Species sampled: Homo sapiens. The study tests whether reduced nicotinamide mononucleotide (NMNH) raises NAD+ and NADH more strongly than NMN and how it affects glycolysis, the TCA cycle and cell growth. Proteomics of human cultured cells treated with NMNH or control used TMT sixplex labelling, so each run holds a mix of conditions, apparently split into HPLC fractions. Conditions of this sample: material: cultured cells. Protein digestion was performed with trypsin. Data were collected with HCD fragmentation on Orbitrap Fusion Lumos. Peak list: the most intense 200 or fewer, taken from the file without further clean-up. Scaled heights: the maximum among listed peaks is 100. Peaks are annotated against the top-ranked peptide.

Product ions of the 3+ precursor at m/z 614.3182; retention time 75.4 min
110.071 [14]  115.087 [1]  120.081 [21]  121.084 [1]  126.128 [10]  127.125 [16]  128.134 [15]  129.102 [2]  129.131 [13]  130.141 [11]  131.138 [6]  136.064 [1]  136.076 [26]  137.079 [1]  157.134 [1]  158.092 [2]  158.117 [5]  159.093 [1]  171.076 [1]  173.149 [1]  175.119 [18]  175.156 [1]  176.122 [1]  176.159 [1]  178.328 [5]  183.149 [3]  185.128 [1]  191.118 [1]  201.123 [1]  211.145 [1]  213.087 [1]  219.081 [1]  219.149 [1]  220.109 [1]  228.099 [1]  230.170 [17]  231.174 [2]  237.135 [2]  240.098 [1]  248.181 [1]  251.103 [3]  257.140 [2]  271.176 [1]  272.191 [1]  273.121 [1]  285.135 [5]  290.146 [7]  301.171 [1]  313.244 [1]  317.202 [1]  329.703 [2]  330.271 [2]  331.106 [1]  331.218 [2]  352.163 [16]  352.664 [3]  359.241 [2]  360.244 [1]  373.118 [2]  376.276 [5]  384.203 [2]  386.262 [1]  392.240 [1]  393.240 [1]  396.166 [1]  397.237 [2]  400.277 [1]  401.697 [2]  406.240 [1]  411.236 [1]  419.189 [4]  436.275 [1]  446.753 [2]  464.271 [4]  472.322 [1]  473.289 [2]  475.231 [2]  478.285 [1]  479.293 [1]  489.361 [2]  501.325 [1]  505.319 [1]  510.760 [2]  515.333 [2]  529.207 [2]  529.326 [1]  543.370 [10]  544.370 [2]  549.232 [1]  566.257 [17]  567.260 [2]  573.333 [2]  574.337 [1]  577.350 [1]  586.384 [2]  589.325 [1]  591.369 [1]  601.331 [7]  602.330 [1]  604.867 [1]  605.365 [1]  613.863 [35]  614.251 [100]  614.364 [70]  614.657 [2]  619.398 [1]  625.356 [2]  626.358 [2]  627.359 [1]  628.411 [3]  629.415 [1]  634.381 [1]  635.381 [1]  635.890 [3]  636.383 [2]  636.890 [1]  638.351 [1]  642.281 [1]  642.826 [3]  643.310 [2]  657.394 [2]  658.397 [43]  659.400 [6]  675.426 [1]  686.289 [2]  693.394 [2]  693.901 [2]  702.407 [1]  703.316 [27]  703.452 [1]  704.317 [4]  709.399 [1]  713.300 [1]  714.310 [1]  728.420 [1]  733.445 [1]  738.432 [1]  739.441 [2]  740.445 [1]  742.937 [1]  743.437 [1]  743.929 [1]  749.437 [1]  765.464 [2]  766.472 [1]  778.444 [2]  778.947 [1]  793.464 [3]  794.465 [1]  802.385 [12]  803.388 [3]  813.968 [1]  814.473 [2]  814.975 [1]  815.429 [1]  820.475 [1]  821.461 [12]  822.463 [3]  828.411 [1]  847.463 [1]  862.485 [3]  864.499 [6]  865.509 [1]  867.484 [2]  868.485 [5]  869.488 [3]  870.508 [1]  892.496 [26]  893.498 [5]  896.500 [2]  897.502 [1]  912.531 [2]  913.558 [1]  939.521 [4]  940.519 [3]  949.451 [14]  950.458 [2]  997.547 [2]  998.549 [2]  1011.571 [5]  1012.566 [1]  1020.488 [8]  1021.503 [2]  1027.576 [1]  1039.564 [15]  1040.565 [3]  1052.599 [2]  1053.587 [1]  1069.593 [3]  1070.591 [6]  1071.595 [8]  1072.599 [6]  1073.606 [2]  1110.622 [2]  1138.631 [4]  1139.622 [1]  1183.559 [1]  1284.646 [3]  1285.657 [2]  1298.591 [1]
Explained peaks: 658.397 (b3), 703.316 (y5), 136.076 (immonium Y), 892.496 (b5), 120.081 (immonium F), 175.119 (y1), 566.257 (y4), 230.170 (cleaved tag), 127.125 (tag reporter), 352.163 (y5²⁺), 1039.564 (b6), 128.134 (tag reporter), 110.071 (immonium H), 949.451 (y7), 129.131 (tag reporter), 802.385 (y6), 821.461 (b4), 130.141 (tag reporter), 126.128 (tag reporter), 543.370 (b2), 1020.488 (y8), 290.146 (y2), 659.400 (b3 13C), 131.138 (tag reporter), 864.499 (a5), 1011.571 (a6), 893.498 (b5 13C), 285.135 (internal HF), 704.317 (y5 13C), 1138.631 (b7), 419.189 (y3), 1040.565 (b6 13C), 352.664 (y5²⁺ 13C), 822.463 (b4 13C), 793.464 (a4), 803.388 (y6 13C), 950.458 (y7 13C), 686.289 (y5-NH3), 401.697 (y6²⁺), 384.203 (internal FVH), 257.140 (internal HF-CO), 567.260 (y4 13C), 529.207 (internal HFED), 329.703 (b3²⁺), 231.174 (cleaved tag 13C), 158.092 (y1-NH3), 475.231 (y7²⁺), 237.135 (internal VH), 544.370 (b2 13C), 446.753 (b5²⁺), 273.121 (y2-NH3), 137.079 (immonium Y 13C), 176.122 (y1 13C), 1012.566 (a6 13C), 272.191 (b2²⁺), 1298.591 (y10), 865.509 (a5 13C), 549.232 (y4-NH3), 121.084 (immonium F 13C), 794.465 (a4 13C), 1183.559 (y9), 411.236 (b4²⁺), 638.351 (b8²⁺)
Call: [+229.1629]-LK[+72.0211]DYAFVHFEDR
How sure: 0.75
Neutral mass: 1839.933 Da